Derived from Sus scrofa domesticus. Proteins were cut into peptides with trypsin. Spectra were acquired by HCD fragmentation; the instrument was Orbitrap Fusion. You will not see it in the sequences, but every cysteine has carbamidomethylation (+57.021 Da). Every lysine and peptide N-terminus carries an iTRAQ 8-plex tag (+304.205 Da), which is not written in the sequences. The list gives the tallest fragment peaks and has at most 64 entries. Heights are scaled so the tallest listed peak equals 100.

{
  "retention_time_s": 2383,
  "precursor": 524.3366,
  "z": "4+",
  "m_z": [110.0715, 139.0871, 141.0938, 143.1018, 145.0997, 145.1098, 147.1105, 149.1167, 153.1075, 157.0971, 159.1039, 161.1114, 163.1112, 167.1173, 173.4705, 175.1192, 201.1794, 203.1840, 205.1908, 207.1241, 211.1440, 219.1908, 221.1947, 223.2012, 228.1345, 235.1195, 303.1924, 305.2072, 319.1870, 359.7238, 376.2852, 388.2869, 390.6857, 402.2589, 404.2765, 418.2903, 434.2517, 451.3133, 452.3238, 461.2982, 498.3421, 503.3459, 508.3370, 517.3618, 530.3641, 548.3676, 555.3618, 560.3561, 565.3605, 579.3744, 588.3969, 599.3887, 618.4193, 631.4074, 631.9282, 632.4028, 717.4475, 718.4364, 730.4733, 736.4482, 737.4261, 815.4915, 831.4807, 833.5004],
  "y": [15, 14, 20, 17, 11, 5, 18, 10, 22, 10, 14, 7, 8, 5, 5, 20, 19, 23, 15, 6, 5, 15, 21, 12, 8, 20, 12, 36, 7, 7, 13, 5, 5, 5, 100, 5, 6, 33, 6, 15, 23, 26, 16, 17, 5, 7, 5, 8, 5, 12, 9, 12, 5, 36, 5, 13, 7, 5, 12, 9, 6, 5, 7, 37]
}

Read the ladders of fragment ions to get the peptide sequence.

Converting the precursor at m/z 524.3366 (4+) to neutral mass gives 2093.317 Da.

y ladder, starting at 19.018 for water plus a proton, read from the C-terminus:
y1 175.1192: +156.1014 = R
y(n) 498.3421: +323.2229 = a stretch of undetermined residues
y(n) 599.3887: +101.0466 = T
y(n) 736.4482: +137.0595 = H
y(n) 833.5004: +97.0522 = P
Gap between the last y ion and the whole peptide (MH+): 1260.82 = a stretch of undetermined residues

Reading from the N-terminal end, the b series starts at a proton (1.007):
b1 404.2765: +403.2692 = V with the terminal +304.21
b2 503.3459: +99.0694 = V
b3 631.4074: +128.0615 = Q
b4 730.4733: +99.0659 = V

From b 730.4733, y 833.5004 and the neutral mass: 531.36 = a gap that may be K(+304.21) + V (this step gives no order)

Sequence with mass gaps: VVQV<gap 531.36>PHT<gap 323.2229>R.

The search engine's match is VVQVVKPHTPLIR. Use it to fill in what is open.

VK(+304.21) accounts for the 531.36 gap (calc. 531.369).
PLI accounts for the 323.2229 gap (calc. 323.221).
Calculated mass 2093.330 Da; observed 2093.317 Da.

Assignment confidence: 99%
Labelled peaks:
404.28,b1
833.50,y7
631.41,b3
503.35,b2
498.34,y4
175.12,y1
110.07,immonium H
376.29,a1
599.39,y5
730.47,b4
736.45,y6
359.72,y6-H2O²⁺
565.36,b10³⁺
718.44,y6-H2O
815.49,y7-H2O